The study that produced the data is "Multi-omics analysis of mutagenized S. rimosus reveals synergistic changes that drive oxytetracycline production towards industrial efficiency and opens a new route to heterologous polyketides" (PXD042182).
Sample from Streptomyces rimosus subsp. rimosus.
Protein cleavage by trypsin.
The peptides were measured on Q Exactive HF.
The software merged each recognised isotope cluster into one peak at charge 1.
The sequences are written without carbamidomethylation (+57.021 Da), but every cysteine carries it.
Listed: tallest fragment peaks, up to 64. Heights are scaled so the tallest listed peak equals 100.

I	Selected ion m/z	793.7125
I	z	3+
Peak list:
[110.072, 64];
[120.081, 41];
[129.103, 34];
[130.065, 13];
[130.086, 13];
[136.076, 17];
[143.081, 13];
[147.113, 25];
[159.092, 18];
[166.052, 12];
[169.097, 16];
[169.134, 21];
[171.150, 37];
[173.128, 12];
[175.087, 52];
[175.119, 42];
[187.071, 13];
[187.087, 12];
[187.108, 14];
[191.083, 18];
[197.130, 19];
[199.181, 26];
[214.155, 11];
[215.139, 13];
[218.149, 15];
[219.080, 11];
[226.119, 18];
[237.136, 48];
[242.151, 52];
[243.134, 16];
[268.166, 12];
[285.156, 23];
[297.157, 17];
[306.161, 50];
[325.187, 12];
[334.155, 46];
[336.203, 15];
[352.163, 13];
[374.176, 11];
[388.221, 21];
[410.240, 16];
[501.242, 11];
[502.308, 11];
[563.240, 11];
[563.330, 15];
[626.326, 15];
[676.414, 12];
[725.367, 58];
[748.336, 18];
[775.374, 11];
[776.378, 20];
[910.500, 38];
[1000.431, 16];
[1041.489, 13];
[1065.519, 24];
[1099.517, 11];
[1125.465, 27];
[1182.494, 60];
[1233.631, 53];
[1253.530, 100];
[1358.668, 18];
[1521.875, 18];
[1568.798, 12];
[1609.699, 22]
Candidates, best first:
#1 GAIVSVGSVN[Deamidated]GEQDFGNHAYSAAK (0.45)
#2 GAIVSVGSVNGEQ[Deamidated]DFGNHAYSAAK (0.10)
Neutral mass: 2378.116 Da
Annotated peaks for the leading candidate: 110.072 H immonium; 120.081 F immonium; 129.103 y1-H2O+; 130.086 y1-NH3+; 136.076 Y immonium; 147.113 y1+; 214.155 a3+; 218.149 y2+; 242.151 b3+; 410.240 b5-H2O+; 1065.519 y10+; 1609.699 y15+